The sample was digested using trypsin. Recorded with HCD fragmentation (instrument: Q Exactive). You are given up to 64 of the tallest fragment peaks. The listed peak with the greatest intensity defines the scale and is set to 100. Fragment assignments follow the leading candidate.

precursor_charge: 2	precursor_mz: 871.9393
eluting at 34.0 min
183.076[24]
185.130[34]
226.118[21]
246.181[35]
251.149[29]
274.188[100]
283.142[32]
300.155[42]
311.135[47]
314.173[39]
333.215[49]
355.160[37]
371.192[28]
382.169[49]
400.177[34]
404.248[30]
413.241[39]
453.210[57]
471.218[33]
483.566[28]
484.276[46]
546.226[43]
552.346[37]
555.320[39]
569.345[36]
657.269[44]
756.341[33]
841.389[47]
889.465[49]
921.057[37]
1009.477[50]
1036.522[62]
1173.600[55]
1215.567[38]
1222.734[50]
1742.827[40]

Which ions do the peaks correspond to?
183.076,b2-H2O
246.181,y2
311.135,b4-H2O
333.215,y3
382.169,b5-H2O
400.177,b5
404.248,y4
453.210,b6-H2O
471.218,b6
889.465,y8
1036.522,y9
1173.600,y10

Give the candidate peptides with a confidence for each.
EAGAAAVHFEDQLASVK (confident)

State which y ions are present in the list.
y2, y3, y4, y8, y9 and y10.

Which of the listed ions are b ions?
b5 and b6.

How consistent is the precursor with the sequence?
Theoretical m/z 871.9390; mass error +0.3 ppm.

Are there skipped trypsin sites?
It has none.